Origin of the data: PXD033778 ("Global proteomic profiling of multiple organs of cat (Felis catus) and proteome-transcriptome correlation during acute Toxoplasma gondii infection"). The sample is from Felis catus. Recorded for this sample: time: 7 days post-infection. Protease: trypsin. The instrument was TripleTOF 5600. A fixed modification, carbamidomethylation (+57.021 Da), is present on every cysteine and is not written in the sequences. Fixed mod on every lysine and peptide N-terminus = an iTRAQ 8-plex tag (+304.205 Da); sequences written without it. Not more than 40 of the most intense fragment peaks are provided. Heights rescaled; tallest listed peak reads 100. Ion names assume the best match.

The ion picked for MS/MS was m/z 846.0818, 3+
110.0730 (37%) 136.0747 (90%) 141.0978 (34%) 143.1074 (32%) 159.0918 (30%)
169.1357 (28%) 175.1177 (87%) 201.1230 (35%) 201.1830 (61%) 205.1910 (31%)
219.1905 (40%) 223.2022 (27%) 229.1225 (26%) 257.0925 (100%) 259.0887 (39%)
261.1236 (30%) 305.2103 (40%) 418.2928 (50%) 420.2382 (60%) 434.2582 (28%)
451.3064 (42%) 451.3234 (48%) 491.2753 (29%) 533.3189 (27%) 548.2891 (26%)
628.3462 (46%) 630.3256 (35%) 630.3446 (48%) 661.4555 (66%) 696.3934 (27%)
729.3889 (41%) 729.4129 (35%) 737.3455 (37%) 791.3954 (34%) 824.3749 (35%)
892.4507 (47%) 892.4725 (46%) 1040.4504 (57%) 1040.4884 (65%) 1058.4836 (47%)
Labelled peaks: 175.1177: y1, 630.3256: y6, 729.3889: y7, 892.4725: y8, 491.2753: b2, 737.3455: b4, 824.3749: b5, 1058.4836: b7, 1040.4504: b7-H2O, 136.0747: Y immonium, 305.2103: tag ion
Peptide call: GEMDSFSLISDSAYVAQNAAR
Reliability: 90%
Modifications: only the fixed ones; Molecular formula: C101[13C]7H170N29[15N]O38S; Precursor mass error: +0.7 ppm; Bonds covered: 8 of 20; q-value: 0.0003; Precursor neutral mass: 2535.224 Da; Order not fixed by the main ion series: G1-E2, M3-D4, F6-S7, L8-A13, A16-A20